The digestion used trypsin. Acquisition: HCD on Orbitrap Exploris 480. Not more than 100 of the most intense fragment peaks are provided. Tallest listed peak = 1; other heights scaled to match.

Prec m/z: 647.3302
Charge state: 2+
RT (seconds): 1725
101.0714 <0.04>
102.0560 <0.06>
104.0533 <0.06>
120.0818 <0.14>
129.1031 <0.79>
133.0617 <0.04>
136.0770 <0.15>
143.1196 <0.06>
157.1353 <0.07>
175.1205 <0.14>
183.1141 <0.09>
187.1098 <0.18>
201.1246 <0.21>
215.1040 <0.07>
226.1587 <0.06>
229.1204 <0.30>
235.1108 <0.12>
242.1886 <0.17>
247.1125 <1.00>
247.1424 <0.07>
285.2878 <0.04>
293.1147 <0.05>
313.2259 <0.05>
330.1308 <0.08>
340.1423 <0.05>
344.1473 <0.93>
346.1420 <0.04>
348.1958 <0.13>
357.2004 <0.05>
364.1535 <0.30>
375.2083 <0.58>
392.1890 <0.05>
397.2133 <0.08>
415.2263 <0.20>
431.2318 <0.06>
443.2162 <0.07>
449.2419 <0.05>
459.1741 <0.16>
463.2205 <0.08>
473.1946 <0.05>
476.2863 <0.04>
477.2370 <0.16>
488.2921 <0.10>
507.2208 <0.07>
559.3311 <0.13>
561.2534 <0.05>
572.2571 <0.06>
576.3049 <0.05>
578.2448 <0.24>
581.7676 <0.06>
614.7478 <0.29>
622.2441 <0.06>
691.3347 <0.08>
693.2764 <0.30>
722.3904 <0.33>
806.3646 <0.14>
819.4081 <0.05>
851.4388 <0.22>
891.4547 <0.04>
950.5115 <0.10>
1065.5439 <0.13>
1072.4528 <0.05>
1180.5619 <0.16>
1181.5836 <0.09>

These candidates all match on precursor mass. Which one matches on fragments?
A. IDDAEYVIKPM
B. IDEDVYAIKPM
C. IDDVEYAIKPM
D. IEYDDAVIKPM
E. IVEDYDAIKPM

(C)

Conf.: 0.99
Ions assigned: y2 +PM 247.1125, y3 +K 375.2083, y4 +I 488.2921, y5 +A 559.3311, y6 +Y 722.3904, y7 +E 851.4388, y8 +V 950.5115, y9 +D 1065.5439, y10 +D 1180.5619, b2 +ID 229.1204, b3 +D 344.1473, b4 +V 443.2162, b5 +E 572.2571, b7 +YA 806.3646, y3-H2O 357.2004, a2 201.1246, internal DV-CO 187.1098, internal DV 215.1040, internal KP 226.1587, internal YA 235.1108, internal IK 242.1886, internal EY 293.1147, internal AIK 313.2259, internal DDV 330.1308, internal EYA-H2O 346.1420, internal YAI 348.1958, internal EYA 364.1535, internal DDVE 459.1741, internal VEYA 463.2205, internal YAIK 476.2863, internal EYAI 477.2370, imm(E) 102.0560, imm(M) 104.0533, imm(Y) 136.0770